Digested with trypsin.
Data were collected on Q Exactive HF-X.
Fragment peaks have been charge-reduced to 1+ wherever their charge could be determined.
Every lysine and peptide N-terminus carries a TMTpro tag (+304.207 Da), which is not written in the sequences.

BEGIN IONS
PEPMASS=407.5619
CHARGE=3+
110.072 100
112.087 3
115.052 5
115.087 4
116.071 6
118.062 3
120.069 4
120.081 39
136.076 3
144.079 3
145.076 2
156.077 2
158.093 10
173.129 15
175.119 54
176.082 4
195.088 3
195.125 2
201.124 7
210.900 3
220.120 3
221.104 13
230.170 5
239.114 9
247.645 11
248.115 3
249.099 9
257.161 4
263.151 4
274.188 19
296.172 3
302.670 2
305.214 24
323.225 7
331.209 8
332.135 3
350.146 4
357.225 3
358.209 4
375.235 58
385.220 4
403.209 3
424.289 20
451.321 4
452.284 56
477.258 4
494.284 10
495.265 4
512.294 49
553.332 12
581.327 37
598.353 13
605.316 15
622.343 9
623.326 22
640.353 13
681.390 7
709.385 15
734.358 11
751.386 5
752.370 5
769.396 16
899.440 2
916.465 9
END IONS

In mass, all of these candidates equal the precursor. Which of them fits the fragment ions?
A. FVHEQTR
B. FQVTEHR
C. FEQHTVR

Option C. Ion matches (b and y): 3 for A, 3 for B and 9 for C.

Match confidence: 99%
Fragment assignments:
imm H 110.072
imm R-NH3 112.087
imm F 120.081
y1-NH3 158.093
int. TV-CO 173.129
y1 175.119
int. TV 201.124
int. HT-H2O 221.104
int. HT 239.114
y4-H2O++ 247.645
y2-NH3 257.161
y2 274.188
intact tag 305.214
y3-H2O 357.225
y3-NH3 358.209
y3 375.235
a1 424.289
b1 452.284
y4-H2O 494.284
y4-NH3 495.265
y4 512.294
a2 553.332
b2 581.327
y5-H2O 622.343
y5-NH3 623.326
y5 640.353
a3 681.390
b3 709.385
y6-H2O 751.386
y6-NH3 752.370
y6 769.396